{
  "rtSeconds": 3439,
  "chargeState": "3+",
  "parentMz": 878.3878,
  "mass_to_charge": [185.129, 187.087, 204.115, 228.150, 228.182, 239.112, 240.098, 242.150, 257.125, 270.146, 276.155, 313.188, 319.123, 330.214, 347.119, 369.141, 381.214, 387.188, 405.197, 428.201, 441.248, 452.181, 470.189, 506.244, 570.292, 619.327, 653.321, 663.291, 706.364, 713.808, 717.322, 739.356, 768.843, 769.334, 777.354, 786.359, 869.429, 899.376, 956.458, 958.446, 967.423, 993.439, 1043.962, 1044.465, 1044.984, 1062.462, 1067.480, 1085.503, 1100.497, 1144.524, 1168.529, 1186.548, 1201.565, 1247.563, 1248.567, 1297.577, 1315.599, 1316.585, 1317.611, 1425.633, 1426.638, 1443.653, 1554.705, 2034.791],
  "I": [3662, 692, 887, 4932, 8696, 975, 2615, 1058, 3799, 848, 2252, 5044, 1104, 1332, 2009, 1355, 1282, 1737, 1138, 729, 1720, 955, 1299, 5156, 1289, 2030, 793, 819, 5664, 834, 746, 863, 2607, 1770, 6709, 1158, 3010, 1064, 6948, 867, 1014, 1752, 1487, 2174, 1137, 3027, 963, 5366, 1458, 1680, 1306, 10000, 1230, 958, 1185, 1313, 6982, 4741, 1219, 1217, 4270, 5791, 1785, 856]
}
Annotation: b(13)-H2O++ (777.354), y(9) (1062.462), y(9)-H2O (1044.465), b(2) (347.119), y(17)++ (993.439), y(18)++ (1043.962), y(19)++ (1100.497), y(3) (381.214), y(10) M+1 (1248.567), b(13)++ (786.359), a(2) (319.123), y(8) (899.376), y(10) (1247.563), y(7) (739.356), y(11)++ (717.322)
Candidates, best first:
* WC(+57.02)SLTGTYSGSWK(+57.02)YC(+57.02)AATDYAK [0.40]

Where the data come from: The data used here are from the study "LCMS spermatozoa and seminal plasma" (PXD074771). Species sampled: Equus caballus. Experimental condition: material: seminal plasma. The digesting enzyme was trypsin. Mass spectrometer Q Exactive HF, fragmentation HCD.